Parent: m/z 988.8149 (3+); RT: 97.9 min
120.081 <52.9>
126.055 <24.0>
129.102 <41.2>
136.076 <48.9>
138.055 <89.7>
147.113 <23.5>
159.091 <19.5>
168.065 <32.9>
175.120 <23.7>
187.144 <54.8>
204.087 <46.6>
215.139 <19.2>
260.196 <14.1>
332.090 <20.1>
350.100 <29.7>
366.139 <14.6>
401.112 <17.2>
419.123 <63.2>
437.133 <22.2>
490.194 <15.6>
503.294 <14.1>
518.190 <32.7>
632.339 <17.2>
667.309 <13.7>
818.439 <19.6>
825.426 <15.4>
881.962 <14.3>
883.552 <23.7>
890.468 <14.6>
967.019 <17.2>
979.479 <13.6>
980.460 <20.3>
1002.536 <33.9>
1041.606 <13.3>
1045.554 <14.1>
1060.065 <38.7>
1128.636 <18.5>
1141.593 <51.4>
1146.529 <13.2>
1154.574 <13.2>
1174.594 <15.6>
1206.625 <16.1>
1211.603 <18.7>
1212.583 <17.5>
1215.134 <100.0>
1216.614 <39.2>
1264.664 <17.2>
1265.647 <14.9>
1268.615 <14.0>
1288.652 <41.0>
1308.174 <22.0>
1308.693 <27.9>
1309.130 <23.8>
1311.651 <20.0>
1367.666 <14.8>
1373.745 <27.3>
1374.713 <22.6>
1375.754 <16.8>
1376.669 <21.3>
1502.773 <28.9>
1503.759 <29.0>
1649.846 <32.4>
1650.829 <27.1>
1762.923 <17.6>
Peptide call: DSM(ox)SVFYDAGLLFESSASGTPIRQELK
ID confidence: confident
Competing matches: none in contention
Chemical formula: C130H202N32O45S
Mass error: +0.2 ppm
Bonds covered: 16 of 26
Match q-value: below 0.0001
Protein match: Complement component c3-2 (C3, F8R8R1)
Residues: 624-650
Protein's organism: Dicentrarchus labrax
Residues whose order the peaks leave open: D1-M3, G10-L11, S15-A17, G19-T20, P21-E25
Peak annotations:
120.081 <52.9> "Imm-F"
126.055 <24.0> "?"
129.102 <41.2> "y1-H2O"
136.076 <48.9> "Imm-Y"
138.055 <89.7> "?"
147.113 <23.5> "y1"
159.091 <19.5> "?"
168.065 <32.9> "?"
175.120 <23.7> "?"
187.144 <54.8> "?"
204.087 <46.6> "?"
215.139 <19.2> "?"
260.196 <14.1> "y2"
332.090 <20.1> "b3-H2O"
350.100 <29.7> "b3"
366.139 <14.6> "?"
401.112 <17.2> "?"
419.123 <63.2> "b4-H2O"
437.133 <22.2> "b4"
490.194 <15.6> "?"
503.294 <14.1> "?"
518.190 <32.7> "b5-H2O"
632.339 <17.2> "?"
667.309 <13.7> "?"
818.439 <19.6> "?"
825.426 <15.4> "y15++"
881.962 <14.3> "y16++"
883.552 <23.7> "y7"
890.468 <14.6> "?"
967.019 <17.2> "y18++"
979.479 <13.6> "?"
980.460 <20.3> "?"
1002.536 <33.9> "y19++"
1041.606 <13.3> "y9"
1045.554 <14.1> "?"
1060.065 <38.7> "y20++"
1128.636 <18.5> "y10"
1141.593 <51.4> "y21++"
1146.529 <13.2> "?"
1154.574 <13.2> "?"
1174.594 <15.6> "?"
1206.625 <16.1> "y22-NH3++"
1211.603 <18.7> "?"
1212.583 <17.5> "?"
1215.134 <100.0> "y22++"
1216.614 <39.2> "?"
1264.664 <17.2> "y23++"
1265.647 <14.9> "?"
1268.615 <14.0> "?"
1288.652 <41.0> "?"
1308.174 <22.0> "y24++"
1308.693 <27.9> "?"
1309.130 <23.8> "?"
1311.651 <20.0> "?"
1367.666 <14.8> "?"
1373.745 <27.3> "y13"
1374.713 <22.6> "?"
1375.754 <16.8> "?"
1376.669 <21.3> "?"
1502.773 <28.9> "y14"
1503.759 <29.0> "?"
1649.846 <32.4> "y15"
1650.829 <27.1> "?"
1762.923 <17.6> "y16"

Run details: The sample under study is from Dicentrarchus labrax. Recorded for this sample: material: blood serum. enzyme=trypsin. Which instrument? Orbitrap Exploris 480.